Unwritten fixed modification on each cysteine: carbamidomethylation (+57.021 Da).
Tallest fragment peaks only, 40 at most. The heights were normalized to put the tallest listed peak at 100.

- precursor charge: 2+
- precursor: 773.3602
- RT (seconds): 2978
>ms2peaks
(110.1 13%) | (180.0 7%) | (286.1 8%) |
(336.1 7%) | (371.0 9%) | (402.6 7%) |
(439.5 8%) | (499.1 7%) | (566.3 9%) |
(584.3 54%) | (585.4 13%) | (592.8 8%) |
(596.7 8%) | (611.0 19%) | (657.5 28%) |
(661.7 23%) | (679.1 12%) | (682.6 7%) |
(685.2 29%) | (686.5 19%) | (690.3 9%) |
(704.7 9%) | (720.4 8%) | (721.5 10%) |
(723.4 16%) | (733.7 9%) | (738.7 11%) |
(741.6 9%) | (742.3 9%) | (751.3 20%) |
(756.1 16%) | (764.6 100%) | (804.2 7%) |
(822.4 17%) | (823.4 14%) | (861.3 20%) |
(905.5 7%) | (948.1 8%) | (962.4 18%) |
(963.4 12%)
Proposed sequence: TAYCDIHTPPGSAR (prob. 0.90)
Formula: C65H100N20O22S | Theoretical neutral mass: 1544.7042 Da | Precursor mass error: +1.1 ppm | Intensity explained: 53% | Protein match: Peregrin (Brpf1, B2RRD7) | Stretches of unproven order: T1-Y3, C4-D5, P9-R14
Assigned peaks: [(764.6, "p-18(2+)"), (584.3, "y6"), (685.2, "y7"), (861.3, "b7"), (611.0, "b5"), (962.4, "b8"), (822.4, "y8"), (585.4, "y6+i"), (110.1, "imm H"), (963.4, "b8+i"), (566.3, "y6-18"), (596.7, "y11-18(2+)"), (336.1, "b3"), (402.6, "y8-18(2+)"), (804.2, "y8-18")]

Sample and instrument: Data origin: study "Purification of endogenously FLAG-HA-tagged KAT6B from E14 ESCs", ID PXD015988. Material from Mus musculus was analysed. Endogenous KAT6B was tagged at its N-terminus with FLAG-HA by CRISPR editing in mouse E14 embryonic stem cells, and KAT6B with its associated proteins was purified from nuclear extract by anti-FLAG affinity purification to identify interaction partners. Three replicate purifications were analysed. Conditions of this sample: strain: E14 embryonic stem cells; material: nuclear extract; genotype: endogenous N-terminal FLAG-HA-tagged Kat6b; treatment: FLAG affinity purification, bait KAT6B; extract: anti-FLAG pull-down eluate, in-gel trypsin digest. Cleavage enzyme: trypsin. Precursors were fragmented using HCD; instrument: Orbitrap Fusion Lumos. MS2 resolution: low (0.5 m/z tolerance).